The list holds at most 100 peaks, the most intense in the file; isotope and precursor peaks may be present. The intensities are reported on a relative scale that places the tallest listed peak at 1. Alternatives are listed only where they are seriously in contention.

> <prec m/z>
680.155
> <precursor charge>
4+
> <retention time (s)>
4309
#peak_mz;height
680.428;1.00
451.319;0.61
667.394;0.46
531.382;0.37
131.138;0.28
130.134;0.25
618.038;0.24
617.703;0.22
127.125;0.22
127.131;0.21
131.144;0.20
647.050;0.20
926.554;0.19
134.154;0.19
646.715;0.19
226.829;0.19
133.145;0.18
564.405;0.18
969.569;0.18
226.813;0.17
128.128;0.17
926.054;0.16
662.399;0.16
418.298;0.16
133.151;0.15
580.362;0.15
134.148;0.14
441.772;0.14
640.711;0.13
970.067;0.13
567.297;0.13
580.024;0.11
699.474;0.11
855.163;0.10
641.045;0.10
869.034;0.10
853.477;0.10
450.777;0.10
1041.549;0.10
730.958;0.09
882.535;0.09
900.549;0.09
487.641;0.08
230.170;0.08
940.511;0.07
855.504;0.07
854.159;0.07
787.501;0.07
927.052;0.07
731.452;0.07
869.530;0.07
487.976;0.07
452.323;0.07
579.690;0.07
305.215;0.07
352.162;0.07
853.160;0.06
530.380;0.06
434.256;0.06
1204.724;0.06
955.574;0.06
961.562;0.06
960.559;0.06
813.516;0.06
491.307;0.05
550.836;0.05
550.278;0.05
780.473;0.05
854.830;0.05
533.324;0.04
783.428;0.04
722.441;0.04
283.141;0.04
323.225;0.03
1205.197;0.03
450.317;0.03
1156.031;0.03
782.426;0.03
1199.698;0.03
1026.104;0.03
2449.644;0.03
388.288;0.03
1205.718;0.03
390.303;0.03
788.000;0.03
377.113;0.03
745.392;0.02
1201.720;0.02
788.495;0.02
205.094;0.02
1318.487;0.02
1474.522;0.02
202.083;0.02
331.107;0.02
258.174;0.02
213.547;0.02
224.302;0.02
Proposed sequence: (tmtpro)-LK(tmtpro)DRPLEIYNSLSEK(tmtpro) [near certain]
PTMs: a TMTpro tag on the N-terminus, a TMTpro tag on K2 and a TMTpro tag on K15
Formula: C104[13C]21H208N24[15N]6O35
Monoisotopic mass: 2716.5945 Da
Matched intensity: 56%
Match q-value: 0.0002
Source protein: Putative soluble lytic transglycosylase (mltE, Q6MNV6)
Protein positions: 277-291
Measured neutral mass: 2716.591 Da
Residues the ladder does not order: K2-E7
Assignments: 451.319 = y1 +K(tmtpro), 580.362 = y2 +E, 667.394 = y3 +S, 780.473 = y4 +L, 434.256 = y5²⁺ +S, 418.298 = b1 +(tmtpro)-L, 730.958 = b7²⁺, 487.641 = b7³⁺, 787.501 = b8²⁺ +I, 869.034 = b9²⁺ +Y, 579.690 = b9³⁺, 926.054 = b10²⁺ +N, 617.703 = b10³⁺, 969.569 = b11²⁺ +S, 646.715 = b11³⁺, 1026.104 = b12²⁺ +L, 722.441 = b7-NH3²⁺, 960.559 = b11-H2O²⁺, 390.303 = a1, 202.083 = internal-NS, 305.215 = cleaved tag, 127.125 = tag reporter, 127.131 = tag reporter, 128.128 = tag reporter, 130.134 = tag reporter, 131.138 = tag reporter, 131.144 = tag reporter, 133.145 = tag reporter, 133.151 = tag reporter, 134.148 = tag reporter, 134.154 = tag reporter, 452.323 = y1 iso1, 487.976 = b7³⁺ iso1, 580.024 = b9³⁺ iso1, 618.038 = b10³⁺ iso1, 647.050 = b11³⁺ iso1, 788.000 = b8²⁺ iso1, 788.495 = b8²⁺ iso2, 869.530 = b9²⁺ iso1, 926.554 = b10²⁺ iso1, 927.052 = b10²⁺ iso2, 970.067 = b11²⁺ iso1

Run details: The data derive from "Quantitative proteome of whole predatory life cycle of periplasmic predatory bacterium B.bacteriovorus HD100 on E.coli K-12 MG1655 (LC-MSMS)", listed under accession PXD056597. The biological material was derived from Bdellovibrio bacteriovorus HD100. The sample: strain: HD100 and K-12 MG1655; material: cell pellet; genotype: wild type; medium: Ca/HEPES buffer. Digestion protease: trypsin. Data were collected on Orbitrap Fusion Lumos.